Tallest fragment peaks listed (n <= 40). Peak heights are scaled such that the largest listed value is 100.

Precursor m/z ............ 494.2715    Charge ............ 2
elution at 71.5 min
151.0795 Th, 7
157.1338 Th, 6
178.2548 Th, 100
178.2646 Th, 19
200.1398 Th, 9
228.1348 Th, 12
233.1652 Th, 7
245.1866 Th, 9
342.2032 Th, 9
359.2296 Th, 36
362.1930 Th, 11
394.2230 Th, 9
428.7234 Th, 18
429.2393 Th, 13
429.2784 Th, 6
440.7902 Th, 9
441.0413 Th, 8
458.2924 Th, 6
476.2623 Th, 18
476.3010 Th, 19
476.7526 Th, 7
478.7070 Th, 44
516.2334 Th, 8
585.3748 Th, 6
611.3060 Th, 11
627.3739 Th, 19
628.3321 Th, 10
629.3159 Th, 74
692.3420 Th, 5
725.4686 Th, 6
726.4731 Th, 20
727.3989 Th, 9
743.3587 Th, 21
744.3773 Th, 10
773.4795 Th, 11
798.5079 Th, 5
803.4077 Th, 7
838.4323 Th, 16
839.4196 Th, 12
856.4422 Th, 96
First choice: ALSEDINLI
How sure: more likely than not
Competing matches: IEESGLNIL, less likely
Observed mass: 986.528 Da
Assignments (top candidate): 856.4422: b8; 629.3159: b6; 359.2296: y3; 743.3587: b7; 838.4323: b8-H2O; 839.4196: b8-NH3; 228.1348: int. IN; 611.3060: b6-H2O; 342.2032: y3-NH3; 245.1866: y2; 200.1398: int. IN-CO; 516.2334: b5; 157.1338: a2

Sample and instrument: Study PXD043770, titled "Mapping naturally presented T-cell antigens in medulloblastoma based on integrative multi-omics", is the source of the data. Source organism: Homo sapiens. Conditions of this sample: material: brain tumor tissue; clinical group: medulloblastoma; extract: HLA class I immunoprecipitation (W6/32). Digestion protocol: none (no protease). The measurements used Orbitrap Fusion Lumos as the mass spectrometer and CID for fragmentation.